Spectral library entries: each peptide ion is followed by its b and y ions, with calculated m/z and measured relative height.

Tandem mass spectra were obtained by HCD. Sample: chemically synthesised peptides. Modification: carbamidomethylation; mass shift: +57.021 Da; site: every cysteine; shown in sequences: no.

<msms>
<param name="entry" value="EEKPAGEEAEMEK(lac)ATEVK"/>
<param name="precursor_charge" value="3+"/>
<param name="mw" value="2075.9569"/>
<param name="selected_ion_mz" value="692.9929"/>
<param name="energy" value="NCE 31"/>
<mz_array>147.113 246.181 259.092 274.158 371.174 374.216 375.224 435.696 438.737 471.214 476.271 484.240 504.258 535.735 547.309 601.256 612.299 665.777 741.341 747.425 870.384 876.467 941.421 974.464 1007.508 1070.464 1136.550 1201.504 1207.588 1330.547 1522.694</mz_array>
<intensity_array>1.000 0.564 0.165 0.038 0.014 0.138 0.228 0.089 0.047 0.011 0.693 0.099 0.268 0.069 0.782 0.116 0.252 0.039 0.034 0.396 0.132 0.536 0.267 0.053 0.405 0.239 0.022 0.043 0.031 0.163 0.030</intensity_array>
<ann>"y1" "y2" "b2" "y5++" "b7++" "y6++" "y3" "b8++" "y7++" "b9++" "y4" "b4" "y8++" "b10++" "y5" "b11++" "b6" "b12++" "b7" "y6" "b8" "y7" "b9" "y17++" "y8" "b10" "y9" "b11" "y10" "b12" "y13"</ann>
</msms>

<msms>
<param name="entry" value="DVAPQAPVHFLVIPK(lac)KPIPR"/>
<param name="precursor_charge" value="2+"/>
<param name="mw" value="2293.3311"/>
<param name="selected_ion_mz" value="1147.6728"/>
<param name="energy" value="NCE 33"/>
<mz_array>175.119 215.103 272.172 286.140 383.193 482.309 511.251 582.288 758.972 778.409 857.032 892.551 907.572 915.468 1005.107 1020.656 1062.537 1119.725 1175.621 1232.809 1274.689 1379.877 1387.773 1516.936 1713.057 1784.094</mz_array>
<intensity_array>0.257 0.245 0.121 0.116 0.055 0.222 0.081 0.240 0.048 0.074 0.144 0.045 1.000 0.104 0.096 0.402 0.150 0.301 0.078 0.344 0.124 0.357 0.105 0.206 0.308 0.064</intensity_array>
<ann>"y1" "b2" "y2" "b3" "b4" "y4" "b5" "b6" "y12++" "b8" "y14++" "y15++" "y7" "b9" "y17++" "y8" "b10" "y9" "b11" "y10" "b12" "y11" "b13" "y12" "y14" "y15"</ann>
</msms>

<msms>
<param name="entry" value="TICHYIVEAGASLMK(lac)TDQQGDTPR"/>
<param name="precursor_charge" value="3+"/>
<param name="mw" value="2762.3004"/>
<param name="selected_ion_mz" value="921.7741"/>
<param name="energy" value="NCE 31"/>
<mz_array>175.119 373.219 375.170 488.246 545.268 572.776 608.295 609.291 673.326 788.376 801.385 916.412 938.939 1016.487 1017.460 1110.027 1144.546 1196.051 1217.576 1295.102 1348.616 1461.700 1548.732</mz_array>
<intensity_array>1.000 0.309 0.041 0.059 0.164 0.036 0.020 0.201 0.208 0.069 0.138 0.301 0.082 0.041 0.372 0.006 0.209 0.118 0.111 0.184 0.185 0.012 0.011</intensity_array>
<ann>"y1" "y3" "b3" "y4" "y5" "b10++" "b11++" "y10++" "y6" "b6" "y7" "y8" "y17++" "b8" "y9" "b19++" "b10" "b21++" "y10" "b23++" "y11" "y12" "y13"</ann>
</msms>

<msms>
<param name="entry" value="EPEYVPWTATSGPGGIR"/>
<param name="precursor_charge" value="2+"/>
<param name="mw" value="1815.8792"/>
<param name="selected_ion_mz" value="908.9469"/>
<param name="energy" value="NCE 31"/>
<mz_array>175.119 227.103 288.203 345.224 356.145 408.222 499.299 519.209 556.320 600.312 618.277 643.352 649.846 731.378 744.400 815.437 844.426 916.485 1002.457 1102.564 1174.542 1199.617 1261.573 1298.685 1461.749 1590.791</mz_array>
<intensity_array>0.078 0.099 0.003 0.008 0.070 0.002 0.020 0.107 0.041 0.114 0.121 0.035 0.016 0.002 0.057 0.115 0.003 0.083 0.001 0.070 0.005 1.000 0.004 0.083 0.025 0.015</intensity_array>
<ann>"y1" "b2" "y2" "y3" "b3" "y9++" "y5" "b4" "y6" "y12++" "b5" "y7" "y13++" "y14++" "y8" "y9" "y16++" "y10" "b8" "y11" "b10" "y12" "b11" "y13" "y14" "y15"</ann>
</msms>

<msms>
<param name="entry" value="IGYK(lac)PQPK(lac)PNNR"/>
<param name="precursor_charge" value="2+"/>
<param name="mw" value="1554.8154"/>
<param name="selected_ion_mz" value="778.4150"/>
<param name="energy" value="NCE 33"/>
<mz_array>175.119 334.176 399.217 500.258 511.773 534.292 611.831 797.426 925.485 1022.538 1056.572 1222.654</mz_array>
<intensity_array>0.097 0.038 0.049 0.151 0.055 0.052 0.033 0.367 0.026 1.000 0.011 0.028</intensity_array>
<ann>"y1" "b3" "y6++" "y4" "y8++" "b4" "y9++" "y6" "y7" "y8" "b8" "y9"</ann>
</msms>